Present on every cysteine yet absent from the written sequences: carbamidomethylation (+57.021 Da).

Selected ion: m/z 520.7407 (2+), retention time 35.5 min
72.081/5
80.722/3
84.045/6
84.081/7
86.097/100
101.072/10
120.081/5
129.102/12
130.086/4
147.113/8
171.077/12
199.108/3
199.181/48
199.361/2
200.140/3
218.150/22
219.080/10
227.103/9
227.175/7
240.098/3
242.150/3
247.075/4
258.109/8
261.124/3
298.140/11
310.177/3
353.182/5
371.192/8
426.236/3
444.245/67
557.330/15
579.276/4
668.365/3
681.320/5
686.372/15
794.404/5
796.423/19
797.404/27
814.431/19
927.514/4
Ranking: {"DMLNEQYK": 0.98}
Chemical formula: C44H69N11O16S
Intensity explained: 34%
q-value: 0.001
From protein: Protein HflK (hflK, A0AAE6ITY0)
Residues whose order the peaks leave open: D1-M2, N4-Q6
Interpreted peaks: 147.113 y1; 310.177 y2; 681.320 y5; 794.404 y6; 247.075 b2; 129.102 y1-H2O; 130.086 y1-NH3; 219.080 a2; 84.045 imm. E-H2O; 84.081 imm. K-NH3; 86.097 imm. L/I; 101.072 imm. Q
Another precursor seems to contribute: IIQELPEAK (2+), giving 218.150 y2; 227.175 b2; 444.245 y4; 557.330 y5; 686.372 y6; 814.431 y7; 927.514 y8

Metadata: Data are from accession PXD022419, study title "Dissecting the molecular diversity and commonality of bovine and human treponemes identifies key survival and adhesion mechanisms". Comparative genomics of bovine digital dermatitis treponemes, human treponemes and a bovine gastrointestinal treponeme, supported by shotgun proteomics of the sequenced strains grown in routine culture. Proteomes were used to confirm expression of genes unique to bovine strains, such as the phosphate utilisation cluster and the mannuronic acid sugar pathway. Sample conditions: organism: Treponema phagedenis; material: cell pellet. The peptides result from digestion with trypsin. Measured on Q Exactive.